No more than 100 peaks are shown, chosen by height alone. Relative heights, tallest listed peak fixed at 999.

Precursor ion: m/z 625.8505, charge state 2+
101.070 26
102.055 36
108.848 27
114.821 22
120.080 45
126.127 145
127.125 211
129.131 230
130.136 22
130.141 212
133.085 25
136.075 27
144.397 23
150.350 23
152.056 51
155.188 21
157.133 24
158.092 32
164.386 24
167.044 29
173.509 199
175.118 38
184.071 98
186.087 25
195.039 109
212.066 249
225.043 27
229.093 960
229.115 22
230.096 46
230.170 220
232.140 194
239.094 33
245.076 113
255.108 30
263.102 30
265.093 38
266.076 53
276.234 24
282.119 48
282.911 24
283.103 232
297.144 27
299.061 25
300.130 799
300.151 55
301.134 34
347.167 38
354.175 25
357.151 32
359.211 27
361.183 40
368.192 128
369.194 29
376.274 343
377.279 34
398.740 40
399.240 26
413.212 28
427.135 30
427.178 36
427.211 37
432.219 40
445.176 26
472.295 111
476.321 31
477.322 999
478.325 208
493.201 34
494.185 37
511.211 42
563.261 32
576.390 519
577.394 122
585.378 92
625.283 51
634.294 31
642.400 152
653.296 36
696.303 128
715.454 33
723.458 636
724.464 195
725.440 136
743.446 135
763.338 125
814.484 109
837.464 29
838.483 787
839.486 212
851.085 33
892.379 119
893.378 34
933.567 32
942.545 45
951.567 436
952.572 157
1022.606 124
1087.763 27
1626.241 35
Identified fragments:
y1	376.274
y2	477.322
y3	576.390
y4	723.458
y5	838.483
y6	951.567
y7	1022.606
b2	229.093
b3	300.130
b4	413.212
b2-NH3	212.066
b3-H2O	282.119
b3-NH3	283.103
b5-NH3	511.211
int(NA-CO)	158.092
int(NA)	186.087
int(DF)	263.102
imm. F	120.080
tag ion	230.170
reporter ion	126.127
reporter ion	127.125
reporter ion	129.131
reporter ion	130.136
reporter ion	130.141
b2 13C	230.096
b3 13C	301.134
y1 13C	377.279
y2 13C	478.325
y3 13C	577.394
y4 13C	724.464
y5 13C	839.486
y6 13C	952.572
Possible peptides:
1. NNALDFVTK[TMT6plex], secure
Molecular formula: C53[13C]4H92N13[15N]O17
Error: -0.4 ppm
Backbone bonds with an ion: 7 of 8
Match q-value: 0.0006
Stretches of unproven order: none

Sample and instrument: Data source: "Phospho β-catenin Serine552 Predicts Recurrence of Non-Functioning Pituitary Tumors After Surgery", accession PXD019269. The sample derives from Homo sapiens. Conditions of this sample: material: pituitary tumour tissue; clinical group: non-functioning pituitary tumour; extract: TiO2 phosphopeptide enrichment; tmt channels: non-invasive/non-recurrent (126), invasive (127, 129), recurrent (130); fraction: bRPLC fraction 4. The sample was digested using trypsin. Instrument: LTQ Orbitrap; fragmentation: HCD.